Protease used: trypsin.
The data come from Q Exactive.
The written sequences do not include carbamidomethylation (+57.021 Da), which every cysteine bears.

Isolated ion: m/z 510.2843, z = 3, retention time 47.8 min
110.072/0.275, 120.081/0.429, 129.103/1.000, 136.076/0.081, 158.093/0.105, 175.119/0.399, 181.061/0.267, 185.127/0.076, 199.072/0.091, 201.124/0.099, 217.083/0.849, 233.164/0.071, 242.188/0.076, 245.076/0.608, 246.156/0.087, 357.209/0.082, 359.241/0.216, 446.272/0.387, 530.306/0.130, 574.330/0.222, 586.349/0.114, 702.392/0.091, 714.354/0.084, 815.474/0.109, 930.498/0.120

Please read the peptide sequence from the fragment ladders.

The 3+ precursor at m/z 510.2843 corresponds to a neutral mass of 1527.831 Da.

With water plus a proton (19.018) as the starting point, the y ladder from the C-terminus reads:
y1 175.119: +156.101 = R
y2 246.156: +71.037 = A
y3 359.241: +113.085 = L/I
y4 446.272: +87.031 = S
y5 574.330: +128.058 = Q
y6 702.392: +128.062 = Q
y7 815.474: +113.082 = L/I
y8 930.498: +115.024 = D
From the last y ion to the intact peptide (MH+): 598.34 = residues not identified by this step

Combined: <gap 598.34>DLQQSLAR. These steps give only the mass of each gap. L is written for L/I.

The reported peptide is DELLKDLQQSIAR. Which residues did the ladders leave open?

598.34 Da is DELLK, whose residues add up to 598.333.
The whole peptide comes to 1527.826 Da, against 1527.831 measured.

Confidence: 0.99
Marked peaks: y1-17 (158.093), y1 (175.119), int IA (185.127), int SI (201.124), a2 (217.083), int LK (242.188), b2 (245.076), y2 (246.156), y3 (359.241), y4 (446.272), y5 (574.330), y10(2+) (586.349), y6 (702.392), y7 (815.474), y8 (930.498)